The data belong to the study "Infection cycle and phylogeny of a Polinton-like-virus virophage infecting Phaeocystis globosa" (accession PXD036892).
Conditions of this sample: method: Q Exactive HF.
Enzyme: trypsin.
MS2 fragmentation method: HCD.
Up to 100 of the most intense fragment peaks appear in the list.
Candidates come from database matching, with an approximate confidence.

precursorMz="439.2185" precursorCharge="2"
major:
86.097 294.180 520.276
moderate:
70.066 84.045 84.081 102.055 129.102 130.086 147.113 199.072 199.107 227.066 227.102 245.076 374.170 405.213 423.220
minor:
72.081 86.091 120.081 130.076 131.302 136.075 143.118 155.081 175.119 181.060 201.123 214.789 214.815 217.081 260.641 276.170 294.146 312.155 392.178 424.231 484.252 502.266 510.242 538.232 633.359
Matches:
#1 EDLPEFK (prob. 0.98)
Modified residues: none
Elemental formula: C40H60N8O14
Calculated monoisotopic mass: 876.4229 Da
Error: -0.5 ppm
Bonds covered: 5 of 6
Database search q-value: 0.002
Peak annotations: 70.066 = immonium P, 84.045 = immonium E-H2O, 84.081 = immonium K-NH3, 86.097 = immonium L/I, 102.055 = a1, 120.081 = immonium F, 129.102 = y1-H2O, 130.086 = y1-NH3, 147.113 = y1, 199.107 = internal PE-CO, 217.081 = a2, 227.066 = b2-H2O, 227.102 = internal PE, 245.076 = b2, 260.641 = y4²⁺, 276.170 = y2-H2O, 294.180 = y2, 374.170 = internal PEF, 405.213 = y3-H2O, 423.220 = y3, 502.266 = y4-H2O, 520.276 = y4, 633.359 = y5